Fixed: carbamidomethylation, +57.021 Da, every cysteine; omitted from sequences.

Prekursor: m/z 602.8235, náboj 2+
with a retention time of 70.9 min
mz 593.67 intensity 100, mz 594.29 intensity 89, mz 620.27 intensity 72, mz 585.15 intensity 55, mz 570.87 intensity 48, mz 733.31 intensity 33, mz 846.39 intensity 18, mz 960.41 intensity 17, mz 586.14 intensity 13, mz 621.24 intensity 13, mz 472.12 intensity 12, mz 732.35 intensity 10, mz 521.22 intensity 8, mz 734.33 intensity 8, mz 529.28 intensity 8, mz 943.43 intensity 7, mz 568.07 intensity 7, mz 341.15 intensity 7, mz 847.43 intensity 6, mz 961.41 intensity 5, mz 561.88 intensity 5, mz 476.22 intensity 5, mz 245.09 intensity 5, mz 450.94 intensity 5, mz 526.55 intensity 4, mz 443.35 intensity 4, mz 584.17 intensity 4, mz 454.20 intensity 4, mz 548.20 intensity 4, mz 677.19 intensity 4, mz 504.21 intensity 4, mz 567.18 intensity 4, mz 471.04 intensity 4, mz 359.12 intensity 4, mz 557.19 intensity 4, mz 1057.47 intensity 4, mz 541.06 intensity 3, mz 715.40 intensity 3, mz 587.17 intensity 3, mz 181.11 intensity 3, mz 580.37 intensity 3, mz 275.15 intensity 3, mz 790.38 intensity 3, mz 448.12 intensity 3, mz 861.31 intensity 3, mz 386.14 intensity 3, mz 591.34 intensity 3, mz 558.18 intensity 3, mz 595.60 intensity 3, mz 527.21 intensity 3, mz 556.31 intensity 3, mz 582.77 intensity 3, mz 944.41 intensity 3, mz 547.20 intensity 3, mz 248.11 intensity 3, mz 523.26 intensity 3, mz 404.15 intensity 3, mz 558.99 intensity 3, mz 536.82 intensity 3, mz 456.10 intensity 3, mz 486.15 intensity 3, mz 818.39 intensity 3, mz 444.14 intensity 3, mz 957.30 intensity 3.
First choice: M[Oxidation]PNLLPFQTK
Posterior probability: 0.99
Monoisotopic mass: 1203.6322 Da
Precursor mass error: +0.2 ppm
Matched intensity: 58%
Protein match: NAD-dependent malic enzyme (maeA, Q8XAS9)
Residues: 345-354
Measured neutral mass: 1203.632 Da
Peak annotations:
b2	245.09
y2	248.11
b4-H2O	454.20
b4	472.12
y4	523.26
a5	557.19
b5-H2O	567.18
b5	585.15
b5 isotope	586.14
precursor-H2O^2	593.67
y5	620.27
y5 isotope	621.24
y6-H2O	715.40
y6	733.31
y6 isotope	734.33
y7	846.39
y7 isotope	847.43
y8-NH3	943.43
y8-NH3 isotope	944.41
b8	957.30
y8	960.41
y8 isotope	961.41
y9	1057.47

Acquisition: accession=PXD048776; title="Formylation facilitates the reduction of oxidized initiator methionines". Sample species: Escherichia coli. Recorded for this sample: method: C18 nanoLC, Orbitrap Fusion Lumos, positive mode, DDA CID. Protease used: trypsin. Ion dissociation was performed by CID. Fragments were measured at unit resolution, so match them within 0.5 m/z.